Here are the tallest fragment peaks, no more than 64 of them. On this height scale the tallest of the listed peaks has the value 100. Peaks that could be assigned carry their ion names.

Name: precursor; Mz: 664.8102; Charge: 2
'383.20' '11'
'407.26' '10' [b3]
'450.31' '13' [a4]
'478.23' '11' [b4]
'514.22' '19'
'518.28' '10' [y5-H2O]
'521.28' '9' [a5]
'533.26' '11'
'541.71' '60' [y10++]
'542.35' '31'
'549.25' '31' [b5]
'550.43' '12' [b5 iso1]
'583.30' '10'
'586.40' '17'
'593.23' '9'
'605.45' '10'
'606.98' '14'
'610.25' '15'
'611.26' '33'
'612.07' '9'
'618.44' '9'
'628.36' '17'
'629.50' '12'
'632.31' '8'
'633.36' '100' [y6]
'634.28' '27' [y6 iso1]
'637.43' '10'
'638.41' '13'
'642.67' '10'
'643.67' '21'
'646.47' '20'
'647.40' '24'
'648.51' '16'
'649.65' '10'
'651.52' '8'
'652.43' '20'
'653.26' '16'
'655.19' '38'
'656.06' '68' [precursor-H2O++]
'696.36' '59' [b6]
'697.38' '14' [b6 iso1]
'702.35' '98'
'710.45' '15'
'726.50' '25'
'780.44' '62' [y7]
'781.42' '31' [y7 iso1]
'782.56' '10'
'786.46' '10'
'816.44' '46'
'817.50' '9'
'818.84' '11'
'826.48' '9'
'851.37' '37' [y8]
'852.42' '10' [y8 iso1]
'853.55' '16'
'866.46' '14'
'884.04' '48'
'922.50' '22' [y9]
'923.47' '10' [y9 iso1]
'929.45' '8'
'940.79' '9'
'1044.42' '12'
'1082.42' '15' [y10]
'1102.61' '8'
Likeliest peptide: FVC(+57.02)AAFPSAC(+71.04)GK
Confidence: very low
Observed mass: 1327.606 Da

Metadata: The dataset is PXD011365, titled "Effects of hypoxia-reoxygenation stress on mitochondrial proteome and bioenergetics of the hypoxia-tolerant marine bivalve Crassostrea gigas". In terms of species, the sample is from Magallana gigas. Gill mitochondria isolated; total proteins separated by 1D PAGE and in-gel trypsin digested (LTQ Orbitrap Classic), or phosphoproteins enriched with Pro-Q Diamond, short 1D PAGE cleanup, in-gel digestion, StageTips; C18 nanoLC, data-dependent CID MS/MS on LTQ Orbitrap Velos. Experimental condition: material: gill mitochondria; extract: phosphoprotein-enriched mitochondrial proteins. The proteins underwent trypsin digestion. Ion dissociation was performed by CID. MS2 resolution: low (0.5 m/z tolerance).